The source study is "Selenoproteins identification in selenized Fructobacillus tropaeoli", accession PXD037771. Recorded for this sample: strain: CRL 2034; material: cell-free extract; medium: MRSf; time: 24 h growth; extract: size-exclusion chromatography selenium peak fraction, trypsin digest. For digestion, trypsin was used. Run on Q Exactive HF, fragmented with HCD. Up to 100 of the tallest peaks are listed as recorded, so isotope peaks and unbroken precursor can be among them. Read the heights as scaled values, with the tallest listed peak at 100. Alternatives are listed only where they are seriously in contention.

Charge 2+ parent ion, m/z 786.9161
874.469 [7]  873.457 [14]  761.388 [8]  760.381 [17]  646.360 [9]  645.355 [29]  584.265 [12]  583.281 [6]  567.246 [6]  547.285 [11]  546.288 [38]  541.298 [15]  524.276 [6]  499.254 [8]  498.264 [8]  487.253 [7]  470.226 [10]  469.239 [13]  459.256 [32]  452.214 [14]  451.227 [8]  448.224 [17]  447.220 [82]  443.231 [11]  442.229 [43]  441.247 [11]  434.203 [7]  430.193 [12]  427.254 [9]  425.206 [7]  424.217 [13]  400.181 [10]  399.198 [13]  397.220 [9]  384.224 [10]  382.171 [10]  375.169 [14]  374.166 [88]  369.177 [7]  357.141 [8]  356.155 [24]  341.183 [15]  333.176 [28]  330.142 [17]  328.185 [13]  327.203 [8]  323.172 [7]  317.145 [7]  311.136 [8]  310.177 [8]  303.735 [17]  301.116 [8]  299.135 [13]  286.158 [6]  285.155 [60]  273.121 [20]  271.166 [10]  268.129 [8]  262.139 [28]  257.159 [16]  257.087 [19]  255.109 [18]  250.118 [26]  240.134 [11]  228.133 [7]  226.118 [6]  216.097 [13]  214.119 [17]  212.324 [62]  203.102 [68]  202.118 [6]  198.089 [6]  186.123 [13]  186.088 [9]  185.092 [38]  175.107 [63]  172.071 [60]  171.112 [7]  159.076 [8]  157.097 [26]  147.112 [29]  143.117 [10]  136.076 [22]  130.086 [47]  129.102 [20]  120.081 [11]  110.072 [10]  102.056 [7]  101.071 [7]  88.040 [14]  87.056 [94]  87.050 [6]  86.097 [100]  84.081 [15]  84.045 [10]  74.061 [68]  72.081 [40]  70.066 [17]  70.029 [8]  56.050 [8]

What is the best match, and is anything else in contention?
- TTNGINVLDVVNADK [very strong]

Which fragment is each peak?
imm(V) at 72.081, a1 at 74.061, imm(K-NH3) at 84.081, imm(L/I) at 86.097, imm(N) at 87.056, imm(D) at 88.040, y1-H2O at 129.102, y1-NH3 at 130.086, internal-GI-CO at 143.117, y1 at 147.112, internal-GI at 171.112, internal-NG at 172.071, a2 at 175.107, b2-H2O at 185.092, internal-NA at 186.088, internal-NV-CO at 186.123, internal-TN-H2O at 198.089, b2 at 203.102, internal-NV at 214.119, internal-TN at 216.097, internal-IN at 228.133, internal-TNG-H2O at 255.109, y2 at 262.139, internal-TNG at 273.121, internal-NGI at 285.155, internal-NGI isotope at 286.158, b3-H2O at 299.135, internal-NAD at 301.116, b3 at 317.145, internal-INV at 327.203, internal-VLD at 328.185, y3 at 333.176, b4-H2O at 356.155, b4-NH3 at 357.141, b4 at 374.166, b4 isotope at 375.169, internal-GINV at 384.224, internal-NGIN at 399.198, internal-VNAD at 400.181, internal-VLDV at 427.254, y4-NH3 at 430.193, internal-NVLD at 442.229, internal-NVLD isotope at 443.231, y4 at 447.220, y4 isotope at 448.224, a5 at 459.256, b5-H2O at 469.239, b5-NH3 at 470.226, b5 at 487.253, y5 at 546.288, b6-H2O at 583.281, b6-NH3 at 584.265, y6 at 645.355, y6 isotope at 646.360, y7 at 760.381, y7 isotope at 761.388

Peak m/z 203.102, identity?
That peak, m/z 203.102, is b2: the first 2 residues (TT), charge 1+.